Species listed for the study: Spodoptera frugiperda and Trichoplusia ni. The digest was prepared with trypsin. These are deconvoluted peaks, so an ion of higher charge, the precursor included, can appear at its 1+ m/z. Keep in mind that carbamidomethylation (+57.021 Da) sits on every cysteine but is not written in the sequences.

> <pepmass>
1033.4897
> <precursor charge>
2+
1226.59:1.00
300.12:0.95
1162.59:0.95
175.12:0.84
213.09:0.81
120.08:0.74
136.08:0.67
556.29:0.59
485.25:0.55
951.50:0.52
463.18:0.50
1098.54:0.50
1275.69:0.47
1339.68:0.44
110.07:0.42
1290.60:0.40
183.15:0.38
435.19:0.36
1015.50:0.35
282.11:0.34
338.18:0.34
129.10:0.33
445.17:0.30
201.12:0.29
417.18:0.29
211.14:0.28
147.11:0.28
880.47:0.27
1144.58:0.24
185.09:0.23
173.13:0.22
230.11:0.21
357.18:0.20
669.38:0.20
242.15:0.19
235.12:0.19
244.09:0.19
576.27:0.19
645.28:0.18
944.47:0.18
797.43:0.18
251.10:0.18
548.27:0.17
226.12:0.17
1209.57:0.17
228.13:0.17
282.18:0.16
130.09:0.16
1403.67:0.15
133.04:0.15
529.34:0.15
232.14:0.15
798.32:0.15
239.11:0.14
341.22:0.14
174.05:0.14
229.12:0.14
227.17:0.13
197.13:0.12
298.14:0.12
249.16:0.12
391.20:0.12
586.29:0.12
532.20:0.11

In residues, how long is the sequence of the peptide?
17 residues.

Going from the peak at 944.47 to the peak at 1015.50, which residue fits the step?
They sit 71.03 apart, and that matches alanine (A) (residue mass 71.04).

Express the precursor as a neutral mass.
Multiplying (m/z − 1.00728) by 2 gives a neutral mass of 2064.965 Da.

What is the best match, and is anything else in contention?
LSPDSYIQM(ox)AM(ox)QLAFYR, probability 85%; alternatively LSPDSYLQM(ox)AM(ox)QLAFYR, probability 15%

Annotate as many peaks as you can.
120.08 (imm. F) | 136.08 (imm. Y) | 173.13 (a2) | 175.12 (y1) | 201.12 (b2) | 282.11 (int SPD-H2O) | 300.12 (int SPD) | 338.18 (y2) | 463.18 (int PDSY) | 485.25 (y3) | 556.29 (y4) | 576.27 (int PDSYI) | 645.28 (b6-H2O) | 669.38 (y5) | 797.43 (y6) | 880.47 (y7-CH4SO) | 944.47 (y7) | 951.50 (y8-CH4SO) | 1015.50 (y8) | 1098.54 (y9-CH4SO) | 1226.59 (y10-CH4SO) | 1290.60 (y10) | 1339.68 (y11-CH4SO) | 1403.67 (y11)

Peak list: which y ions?
y1, y2, y3, y4, y5, y6, y7, y8, y10 and y11.